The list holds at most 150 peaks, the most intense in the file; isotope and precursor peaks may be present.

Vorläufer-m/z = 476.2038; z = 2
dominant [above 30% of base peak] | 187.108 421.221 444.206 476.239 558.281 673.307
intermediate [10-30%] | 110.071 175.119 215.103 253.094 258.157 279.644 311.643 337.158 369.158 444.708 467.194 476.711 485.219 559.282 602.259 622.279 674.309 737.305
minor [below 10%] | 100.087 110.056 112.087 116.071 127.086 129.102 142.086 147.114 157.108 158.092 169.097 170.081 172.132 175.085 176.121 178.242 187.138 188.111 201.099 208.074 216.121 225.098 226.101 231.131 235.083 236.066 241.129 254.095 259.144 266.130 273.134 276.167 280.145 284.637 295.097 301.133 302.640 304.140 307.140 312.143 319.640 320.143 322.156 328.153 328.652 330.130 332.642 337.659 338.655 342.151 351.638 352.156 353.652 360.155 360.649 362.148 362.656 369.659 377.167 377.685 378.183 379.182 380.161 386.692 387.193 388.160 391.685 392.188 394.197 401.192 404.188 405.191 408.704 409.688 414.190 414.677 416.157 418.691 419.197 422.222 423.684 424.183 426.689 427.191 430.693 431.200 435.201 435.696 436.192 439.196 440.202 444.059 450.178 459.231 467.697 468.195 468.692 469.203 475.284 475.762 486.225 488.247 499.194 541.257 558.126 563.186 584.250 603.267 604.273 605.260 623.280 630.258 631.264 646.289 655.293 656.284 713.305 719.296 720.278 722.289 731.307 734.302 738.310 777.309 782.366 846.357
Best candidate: DVDHYM(ox)R (confidence 0.99)
Mods: oxidation on M6
Mass error: +1.5 ppm
Backbone bonds with an ion: 6 of 6
Measured neutral mass: 950.393 Da
Order taken from the database: none
Annotated peaks: [(110.071, "immonium H"), (112.087, "immonium R-NH3"), (157.108, "y1-H2O"), (158.092, "y1-NH3"), (175.119, "y1"), (176.121, "y1 iso1"), (187.108, "a2"), (188.111, "a2 iso1"), (215.103, "b2"), (258.157, "y2-CH4SO"), (279.644, "y4-CH4SO^2+"), (280.145, "y4-CH4SO^2+ iso1"), (311.643, "y4^2+"), (312.143, "y4^2+ iso1"), (322.156, "y2"), (330.130, "b3"), (337.158, "y5-CH4SO^2+"), (337.659, "y5-CH4SO^2+ iso1"), (360.155, "y5-H2O^2+"), (369.158, "y5^2+"), (369.659, "y5^2+ iso1"), (386.692, "y6-CH4SO^2+"), (387.193, "y6-CH4SO^2+ iso1"), (409.688, "y6-H2O^2+"), (416.157, "internal-DHY"), (418.691, "y6^2+"), (419.197, "y6^2+ iso1"), (421.221, "y3-CH4SO"), (422.222, "y3-CH4SO iso1"), (439.196, "a4"), (440.202, "a4 iso1"), (444.206, "precursor-CH4SO^2+"), (444.708, "precursor-CH4SO^2+ iso1"), (467.194, "b4"), (468.195, "b4 iso1"), (469.203, "b4 iso2"), (485.219, "y3"), (486.225, "y3 iso1"), (558.281, "y4-CH4SO"), (559.282, "y4-CH4SO iso1"), (602.259, "a5"), (603.267, "a5 iso1"), (604.273, "a5 iso2"), (622.279, "y4"), (623.280, "y4 iso1"), (630.258, "b5"), (631.264, "b5 iso1"), (673.307, "y5-CH4SO"), (674.309, "y5-CH4SO iso1"), (719.296, "y5-H2O"), (720.278, "y5-NH3"), (737.305, "y5"), (738.310, "y5 iso1")]

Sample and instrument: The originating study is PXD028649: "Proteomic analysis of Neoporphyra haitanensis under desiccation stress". Species of origin: Pyropia haitanensis. Sample details: material: thalli; treatment: desiccation to 5% relative water content. Protein cleavage by trypsin. Tandem mass spectra were obtained on Orbitrap Fusion Lumos by means of HCD fragmentation.